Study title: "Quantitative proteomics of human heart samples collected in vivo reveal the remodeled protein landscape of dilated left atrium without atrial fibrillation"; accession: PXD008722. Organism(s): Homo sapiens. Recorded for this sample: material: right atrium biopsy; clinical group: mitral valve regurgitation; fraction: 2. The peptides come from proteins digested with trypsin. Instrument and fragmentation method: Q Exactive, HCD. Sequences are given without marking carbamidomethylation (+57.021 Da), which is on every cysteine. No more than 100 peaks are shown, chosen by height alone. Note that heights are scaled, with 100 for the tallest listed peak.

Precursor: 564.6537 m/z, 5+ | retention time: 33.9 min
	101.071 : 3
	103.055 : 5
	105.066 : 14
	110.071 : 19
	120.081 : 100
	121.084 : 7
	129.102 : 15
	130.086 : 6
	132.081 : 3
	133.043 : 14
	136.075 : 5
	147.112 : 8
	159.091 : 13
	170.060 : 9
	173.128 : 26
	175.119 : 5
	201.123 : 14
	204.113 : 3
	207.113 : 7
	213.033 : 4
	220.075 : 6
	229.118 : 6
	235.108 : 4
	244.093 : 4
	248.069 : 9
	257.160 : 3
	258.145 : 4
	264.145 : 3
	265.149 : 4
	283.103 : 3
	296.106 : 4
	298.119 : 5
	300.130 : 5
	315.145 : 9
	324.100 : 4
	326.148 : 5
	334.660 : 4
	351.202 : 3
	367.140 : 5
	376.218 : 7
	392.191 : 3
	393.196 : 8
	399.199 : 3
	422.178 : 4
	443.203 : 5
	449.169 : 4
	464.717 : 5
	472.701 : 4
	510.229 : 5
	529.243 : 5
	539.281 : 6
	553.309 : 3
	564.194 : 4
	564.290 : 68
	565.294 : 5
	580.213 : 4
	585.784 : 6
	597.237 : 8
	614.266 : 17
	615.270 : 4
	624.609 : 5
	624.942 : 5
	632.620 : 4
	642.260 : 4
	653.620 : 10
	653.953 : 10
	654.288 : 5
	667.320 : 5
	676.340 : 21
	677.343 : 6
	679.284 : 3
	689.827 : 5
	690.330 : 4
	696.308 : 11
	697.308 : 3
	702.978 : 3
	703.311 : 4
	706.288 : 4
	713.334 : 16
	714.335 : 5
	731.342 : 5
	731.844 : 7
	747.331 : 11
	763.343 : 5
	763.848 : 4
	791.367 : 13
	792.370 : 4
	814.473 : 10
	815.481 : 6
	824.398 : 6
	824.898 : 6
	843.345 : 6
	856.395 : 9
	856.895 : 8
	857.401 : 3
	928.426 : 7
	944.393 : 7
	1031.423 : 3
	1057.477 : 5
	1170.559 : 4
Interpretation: WQEGNVFSCSVM(ox)HEALHN(deam)HYTQK
Match probability: 99%
Mods: oxidation on M12 and deamidation on N18; Molecular formula: C122H175N35O39S2; Calculated mass: 2818.2228 Da; Matched intensity: 53%; Bonds covered: 12 of 22; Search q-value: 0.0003; From protein: Immunoglobulin heavy constant gamma 4 (IGHG4, P01861); Protein's organism: Homo sapiens; Order not shown by the fragments: W1-Q2, E3-F7, S10-V11, H13-L16, T21-Q22
Ion assignments:
101.071	Imm-Q
110.071	Imm-H
120.081	Imm-F
121.084	Imm-F iso1
129.102	y1-H2O+
130.086	y1-NH3+
133.043	Imm-C(cam)
136.075	Imm-Y
147.112	y1+
159.091	Imm-W
207.113	int. FS-CO
220.075	int. SC-CO
235.108	int. FS
248.069	int. SC
257.160	y2-H2O+
258.145	y2-NH3+
298.119	b2-NH3+
315.145	b2+
376.218	y3+
464.717	y7++
539.281	y4+
597.237	b5-H2O+
624.609	y15+++
624.942	y15+++ iso1
653.620	y16+++
653.953	y16+++ iso1
654.288	y16+++ iso2
676.340	y5+
677.343	y5+ iso1
689.827	y11++
690.330	y11++ iso1
696.308	b6-H2O+
697.308	b6-H2O+ iso1
731.342	y12-CH4SO++
731.844	y12-CH4SO++ iso1
763.343	y12++
763.848	y12++ iso1
791.367	y6+
792.370	y6+ iso1
824.398	y14-CH4SO++
824.898	y14-CH4SO++ iso1
856.395	y14++
856.895	y14++ iso1
857.401	y14++ iso2
928.426	y7+